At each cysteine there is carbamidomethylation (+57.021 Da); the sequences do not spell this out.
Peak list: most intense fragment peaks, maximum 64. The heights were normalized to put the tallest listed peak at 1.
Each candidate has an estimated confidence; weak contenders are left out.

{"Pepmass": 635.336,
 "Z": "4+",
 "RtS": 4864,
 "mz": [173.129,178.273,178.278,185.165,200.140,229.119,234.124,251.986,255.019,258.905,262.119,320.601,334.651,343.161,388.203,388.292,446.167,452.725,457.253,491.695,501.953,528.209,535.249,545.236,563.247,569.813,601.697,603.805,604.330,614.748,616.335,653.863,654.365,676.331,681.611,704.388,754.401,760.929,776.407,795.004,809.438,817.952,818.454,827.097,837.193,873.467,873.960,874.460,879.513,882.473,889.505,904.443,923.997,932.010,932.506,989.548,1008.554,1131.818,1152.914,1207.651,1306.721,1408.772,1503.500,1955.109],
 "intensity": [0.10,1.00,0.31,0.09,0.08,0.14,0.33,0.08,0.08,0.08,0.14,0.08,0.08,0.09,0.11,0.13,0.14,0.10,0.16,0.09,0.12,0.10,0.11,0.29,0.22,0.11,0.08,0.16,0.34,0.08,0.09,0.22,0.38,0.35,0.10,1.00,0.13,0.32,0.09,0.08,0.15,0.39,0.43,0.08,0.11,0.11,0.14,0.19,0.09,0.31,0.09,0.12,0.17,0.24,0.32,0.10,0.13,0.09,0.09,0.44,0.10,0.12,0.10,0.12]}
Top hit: NFDSVIVENLTVAQECIAFLKK - near certain
Modified residues: only the fixed ones | Chemical formula: C114H184N28O35S | Cleavages seen: 12 of 21 | Taxon: Saccharomyces cerevisiae | Neutral mass: 2537.315 Da | Stretches of unproven order: N1-F2, D3-V5, A13-Q14, C16-F19, L20-K22
Peak annotations:
229.119 → int(VE)
234.124 → a2
262.119 → b2
343.161 → int(VEN)
388.292 → y3
446.167 → b4-H2O
535.249 → a5
545.236 → b5-H2O
563.247 → b5
604.330 → y10^2
653.863 → y11^2
676.331 → b6
704.388 → y12^2
760.929 → y13^2
809.438 → y14-NH3^2
817.952 → y14^2
818.454 → y14^2 M+1
873.467 → y15-H2O^2
873.960 → y15-NH3^2
874.460 → y15-NH3^2 M+1
879.513 → y7
882.473 → y15^2
904.443 → b8
932.010 → y16^2
932.506 → y16^2 M+1
1008.554 → y8
1207.651 → y10
1306.721 → y11

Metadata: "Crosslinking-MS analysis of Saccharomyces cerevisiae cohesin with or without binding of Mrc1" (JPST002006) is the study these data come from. The specimen is from Saccharomyces cerevisiae. Purified proteins crosslinked with sulfo-SDA (UV 365 nm), acetone precipitated, reduced, alkylated, digested with LysC and trypsin, desalted on C18 StageTips, and fractionated by peptide size exclusion chromatography to enrich crosslinks; Orbitrap Fusion Lumos. Experimental condition: material: purified proteins (cohesin, Tof1-Csm3, Chl1); treatment: with Mrc1; extract: size exclusion chromatography crosslink enrichment; fraction: SEC fraction 7. Protein cleavage by trypsin. The experiment used Orbitrap Fusion Lumos as its mass spectrometer.